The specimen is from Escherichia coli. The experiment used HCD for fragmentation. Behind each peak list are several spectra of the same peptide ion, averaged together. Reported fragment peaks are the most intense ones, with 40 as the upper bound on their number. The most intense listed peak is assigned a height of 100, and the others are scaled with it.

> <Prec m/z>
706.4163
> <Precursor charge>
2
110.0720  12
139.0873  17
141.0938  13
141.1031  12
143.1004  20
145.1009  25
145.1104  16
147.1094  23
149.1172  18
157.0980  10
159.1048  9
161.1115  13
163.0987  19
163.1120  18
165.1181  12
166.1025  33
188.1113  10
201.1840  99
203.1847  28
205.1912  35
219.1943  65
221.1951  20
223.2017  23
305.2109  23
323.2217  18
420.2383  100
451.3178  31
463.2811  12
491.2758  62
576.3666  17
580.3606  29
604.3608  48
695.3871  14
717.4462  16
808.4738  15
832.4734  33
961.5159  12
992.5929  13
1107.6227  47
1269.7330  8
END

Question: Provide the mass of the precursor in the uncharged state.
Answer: First m/z − 1.00728, then × 2: 1410.818 Da.

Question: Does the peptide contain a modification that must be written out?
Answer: Yes, namely an iTRAQ 8-plex tag on the N-terminus and an iTRAQ 8-plex tag on K7.

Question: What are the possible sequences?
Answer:
  [iTRAQ8plex]-DAILDEK[iTRAQ8plex] (prob. 99%)

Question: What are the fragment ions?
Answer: 305.21 = whole tag, 420.24 = b1, 451.32 = y1, 463.28 = a2, 491.28 = b2, 576.37 = a3, 580.36 = y2, 604.36 = b3, 695.39 = y3, 717.45 = b4, 808.47 = y4, 832.47 = b5, 961.52 = b6, 992.59 = y6

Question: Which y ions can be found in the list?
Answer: y1, y2, y3, y4 and y6.

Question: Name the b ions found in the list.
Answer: b1, b2, b3, b4, b5 and b6.